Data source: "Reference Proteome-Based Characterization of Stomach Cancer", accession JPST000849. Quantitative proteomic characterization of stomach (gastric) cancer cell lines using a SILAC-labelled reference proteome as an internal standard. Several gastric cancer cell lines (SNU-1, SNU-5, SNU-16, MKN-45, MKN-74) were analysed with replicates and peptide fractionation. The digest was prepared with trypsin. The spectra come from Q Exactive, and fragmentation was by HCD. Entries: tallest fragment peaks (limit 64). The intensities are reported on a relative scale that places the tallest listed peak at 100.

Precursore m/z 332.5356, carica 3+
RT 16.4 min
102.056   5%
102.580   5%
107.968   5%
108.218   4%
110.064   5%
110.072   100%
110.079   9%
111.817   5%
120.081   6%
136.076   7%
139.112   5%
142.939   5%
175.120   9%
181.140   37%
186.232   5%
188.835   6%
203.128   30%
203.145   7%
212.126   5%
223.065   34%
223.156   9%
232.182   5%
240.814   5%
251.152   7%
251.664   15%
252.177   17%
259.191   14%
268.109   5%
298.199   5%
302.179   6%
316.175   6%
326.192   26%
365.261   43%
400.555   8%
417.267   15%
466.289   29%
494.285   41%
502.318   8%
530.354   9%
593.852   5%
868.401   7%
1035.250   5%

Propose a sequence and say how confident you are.
R[Label:13C(6)]YPAHLAR[Label:13C(6)], almost certain

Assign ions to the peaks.
immonium H at 110.072, y3 at 365.261, b4 at 494.285, y1 at 181.140, a4 at 466.289, b2 at 326.192, y2 at 252.177, y4++ at 251.664, HL-CO internal at 223.156, y4 at 502.318, immonium Y at 136.076, HL internal at 251.152, b5++ at 316.175, a2 at 298.199, b3++ at 212.126

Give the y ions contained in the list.
y1, y2, y3 and y4.

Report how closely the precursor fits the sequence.
From the calculated m/z, 332.5361, an error of -1.4 ppm follows.

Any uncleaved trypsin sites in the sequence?
None present.